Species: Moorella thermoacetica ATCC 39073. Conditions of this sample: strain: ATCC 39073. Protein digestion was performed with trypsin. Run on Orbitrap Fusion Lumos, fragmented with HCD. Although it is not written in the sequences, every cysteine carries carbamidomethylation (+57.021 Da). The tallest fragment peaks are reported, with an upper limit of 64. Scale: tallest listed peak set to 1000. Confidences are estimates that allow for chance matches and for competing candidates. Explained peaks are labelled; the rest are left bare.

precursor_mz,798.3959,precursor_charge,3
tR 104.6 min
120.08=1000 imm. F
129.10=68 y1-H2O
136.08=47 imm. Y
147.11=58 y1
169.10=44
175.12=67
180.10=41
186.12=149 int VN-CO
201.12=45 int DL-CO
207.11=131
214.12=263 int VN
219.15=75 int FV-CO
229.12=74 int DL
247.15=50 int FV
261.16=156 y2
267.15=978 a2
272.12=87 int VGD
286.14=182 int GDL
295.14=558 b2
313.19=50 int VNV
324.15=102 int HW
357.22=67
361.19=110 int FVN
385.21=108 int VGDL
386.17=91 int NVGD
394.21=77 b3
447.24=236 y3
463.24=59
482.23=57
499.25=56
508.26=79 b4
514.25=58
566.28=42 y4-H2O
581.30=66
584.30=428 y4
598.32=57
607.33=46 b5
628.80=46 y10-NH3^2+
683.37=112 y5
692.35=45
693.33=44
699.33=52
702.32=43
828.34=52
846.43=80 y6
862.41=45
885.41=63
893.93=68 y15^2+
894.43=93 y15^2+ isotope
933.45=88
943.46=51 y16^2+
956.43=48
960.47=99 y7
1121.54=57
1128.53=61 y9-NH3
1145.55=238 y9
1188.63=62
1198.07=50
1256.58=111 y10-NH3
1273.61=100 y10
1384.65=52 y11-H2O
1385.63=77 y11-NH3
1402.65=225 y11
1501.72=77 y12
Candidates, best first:
1. FFVNVGDLVEQGQNYVHWNK (confident, 99%)
Elemental formula: C111H157N29O31
Error: +2.4 ppm
Explained intensity: 83%
Backbone bonds with an ion: 15 of 19
Neutral mass: 2392.166 Da
Stretches of unproven order: G6-L8, G12-Q13